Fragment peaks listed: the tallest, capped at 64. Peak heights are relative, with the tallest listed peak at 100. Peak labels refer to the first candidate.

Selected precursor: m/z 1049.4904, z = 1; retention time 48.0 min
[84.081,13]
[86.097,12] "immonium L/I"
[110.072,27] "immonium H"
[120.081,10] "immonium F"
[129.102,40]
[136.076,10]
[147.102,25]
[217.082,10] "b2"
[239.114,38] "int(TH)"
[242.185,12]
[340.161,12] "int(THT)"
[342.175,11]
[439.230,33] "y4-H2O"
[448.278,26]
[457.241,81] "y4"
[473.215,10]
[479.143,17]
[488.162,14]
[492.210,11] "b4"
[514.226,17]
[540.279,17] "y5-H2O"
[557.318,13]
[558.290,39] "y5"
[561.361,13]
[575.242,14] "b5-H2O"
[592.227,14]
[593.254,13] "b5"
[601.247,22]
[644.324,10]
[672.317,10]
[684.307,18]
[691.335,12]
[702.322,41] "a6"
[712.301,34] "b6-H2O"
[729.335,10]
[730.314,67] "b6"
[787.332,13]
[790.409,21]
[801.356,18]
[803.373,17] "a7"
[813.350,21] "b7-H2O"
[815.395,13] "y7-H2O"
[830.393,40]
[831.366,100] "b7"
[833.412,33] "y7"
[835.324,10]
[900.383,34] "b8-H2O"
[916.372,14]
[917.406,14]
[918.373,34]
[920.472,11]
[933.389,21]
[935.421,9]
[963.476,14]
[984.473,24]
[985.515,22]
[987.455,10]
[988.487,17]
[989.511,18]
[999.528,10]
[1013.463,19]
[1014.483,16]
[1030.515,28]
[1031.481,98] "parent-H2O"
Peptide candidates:
  TDFQTHTSL: very high, 99%
Molecular formula: C45H68N12O17
Calculated mass: 1048.4825 Da
From protein: Serine/threonine-protein kinase 11-interacting protein (STK11IP, Q8N1F8)
Residues: 326-334

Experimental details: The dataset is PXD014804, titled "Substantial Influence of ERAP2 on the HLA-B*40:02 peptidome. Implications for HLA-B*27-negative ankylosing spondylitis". organism=Homo sapiens. Sample conditions: strain: HMy2.C1R transfected with HLA-B*40:02; material: B lymphoblastoid cells; extract: HLA class I-bound peptides (W6/32 immunoaffinity, acid elution). There was no protease digestion in this experiment. Instrument and fragmentation method: Q Exactive, HCD.